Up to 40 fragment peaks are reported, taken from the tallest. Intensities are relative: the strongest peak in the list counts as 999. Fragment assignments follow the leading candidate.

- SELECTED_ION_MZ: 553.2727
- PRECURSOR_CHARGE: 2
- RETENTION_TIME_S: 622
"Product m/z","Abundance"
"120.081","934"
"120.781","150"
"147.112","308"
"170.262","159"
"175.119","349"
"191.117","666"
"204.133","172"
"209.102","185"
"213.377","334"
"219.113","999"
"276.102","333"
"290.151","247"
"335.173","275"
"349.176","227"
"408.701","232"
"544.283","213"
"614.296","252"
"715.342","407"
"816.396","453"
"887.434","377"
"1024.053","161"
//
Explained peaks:
219.11	b2
120.08	imm(F)
191.12	a2
816.40	y7
715.34	y6
887.43	y8
175.12	y1
614.30	y5
290.15	b3
408.70	y7++
349.18	y6-H2O++
Sequence: FAATTSNTHR
How sure: almost certain
Mods: none
Error: -0.3 ppm
Backbone bonds with an ion: 5 of 9
Observed mass: 1104.531 Da

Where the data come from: Organism(s): Maribacter sp. MAR_2009_72. Conditions of this sample: strain: MAR_2009_72 (DSM 29384); material: cells; medium: HaHa_100V with 0.3 g/L casamino acids; treatment: galactose; dose: 2 g/L; time: harvest at OD600 0.25. The enzyme used for digestion was trypsin. MS instrument: Q Exactive HF | fragmentation: HCD.